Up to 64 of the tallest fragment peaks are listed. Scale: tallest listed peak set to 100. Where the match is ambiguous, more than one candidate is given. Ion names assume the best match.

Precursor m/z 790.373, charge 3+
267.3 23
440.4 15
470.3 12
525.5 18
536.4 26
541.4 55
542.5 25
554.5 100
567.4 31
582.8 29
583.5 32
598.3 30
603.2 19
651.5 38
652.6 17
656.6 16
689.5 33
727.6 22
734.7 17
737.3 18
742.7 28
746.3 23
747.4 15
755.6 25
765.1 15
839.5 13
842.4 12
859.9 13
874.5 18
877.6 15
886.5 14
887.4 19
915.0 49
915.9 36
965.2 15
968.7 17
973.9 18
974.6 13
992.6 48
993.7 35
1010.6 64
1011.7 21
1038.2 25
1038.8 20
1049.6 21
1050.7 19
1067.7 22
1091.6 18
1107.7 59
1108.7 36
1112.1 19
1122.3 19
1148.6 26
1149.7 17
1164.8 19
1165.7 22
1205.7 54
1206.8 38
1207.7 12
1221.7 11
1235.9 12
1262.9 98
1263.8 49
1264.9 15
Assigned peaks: 267.3: a(2) | 541.4: y(5) | 542.5: y(5) isotope | 582.8: y(10)++ | 651.5: b(5) | 652.6: b(5) isotope | 656.6: y(6) | 689.5: y(12)++ | 755.6: b(13)-H2O++ | 842.4: y(7) | 859.9: y(15)++ | 877.6: b(7) | 915.0: b(15)++ | 973.9: y(17)++ | 974.6: b(8)-H2O | 992.6: b(8) | 993.7: b(8) isotope | 1038.2: y(18)++ | 1049.6: y(9)-H2O | 1067.7: y(9) | 1091.6: b(9) | 1164.8: y(10) | 1205.7: b(10) | 1206.8: b(10) isotope
Peptide: FFEARPEDVNPPKE[+57.0215]DYGSSK (40%) / FFEARPEDVNPPKED[+57.0215]YGSSK (15%) / FFEARPED[+57.0215]VNPPKEDYGSSK (10%) / FFEARPEDVNPPK[+57.0215]EDYGSSK (5%)
The doubt is over which residue is modified.

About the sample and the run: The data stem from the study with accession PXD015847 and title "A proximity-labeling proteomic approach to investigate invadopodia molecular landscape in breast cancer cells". Taxonomy: Homo sapiens. The digest was prepared with trypsin. Instrument: LTQ Orbitrap Velos. Fragments were measured at unit resolution, so match them within 0.5 m/z.